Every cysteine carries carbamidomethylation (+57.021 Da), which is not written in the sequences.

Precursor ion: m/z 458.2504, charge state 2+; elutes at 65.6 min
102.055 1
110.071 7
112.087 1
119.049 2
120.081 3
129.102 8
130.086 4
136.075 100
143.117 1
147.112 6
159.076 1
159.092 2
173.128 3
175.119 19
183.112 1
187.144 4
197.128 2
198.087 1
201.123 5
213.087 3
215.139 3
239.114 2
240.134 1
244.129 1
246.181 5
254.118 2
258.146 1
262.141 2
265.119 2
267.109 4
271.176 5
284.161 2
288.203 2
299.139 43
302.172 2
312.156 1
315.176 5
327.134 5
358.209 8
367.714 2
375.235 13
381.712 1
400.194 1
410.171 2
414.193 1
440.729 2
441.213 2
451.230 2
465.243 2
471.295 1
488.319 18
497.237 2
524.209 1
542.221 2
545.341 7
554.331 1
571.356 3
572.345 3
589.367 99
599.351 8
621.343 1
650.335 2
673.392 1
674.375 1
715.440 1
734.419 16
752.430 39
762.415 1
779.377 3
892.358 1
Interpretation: YYTLSLR (99%)
Precursor mass error: +0.1 ppm | Matched intensity: 79% | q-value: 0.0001 | From protein: Uncharacterized protein (g.16020, A0A1B6GHE6) | Observed mass: 914.486 Da | Stretches of unproven order: none
Interpreted peaks: 175.119 y(1)+ | 288.203 y(2)+ | 375.235 y(3)+ | 488.319 y(4)+ | 589.367 y(5)+ | 752.430 y(6)+ | 327.134 b(2)+ | 271.176 y(2)-NH3+ | 358.209 y(3)-NH3+ | 471.295 y(4)-NH3+ | 571.356 y(5)-H2O+ | 572.345 y(5)-NH3+ | 734.419 y(6)-H2O+ | 367.714 y(6)-H2O++ | 410.171 b(3)-H2O+ | 299.139 a(2)+ | 173.128 int(LS-CO) | 183.112 int(LS-H2O) | 187.144 int(TL-CO) | 197.128 int(TL-H2O) | 201.123 int(LS) | 215.139 int(TL) | 265.119 int(YT) | 284.161 int(TLS-H2O) | 302.172 int(TLS) | 112.087 imm(R-NH3) | 136.075 imm(Y)

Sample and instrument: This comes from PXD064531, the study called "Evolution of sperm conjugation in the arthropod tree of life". Sample conditions: organism: Cuerna striata; material: spermatostyles (pooled from several males); extract: SDS-PAGE gel slice, in-gel tryptic digest; fraction: gel slice 2. The sample was digested using trypsin. Spectra were acquired on Orbitrap Fusion Lumos.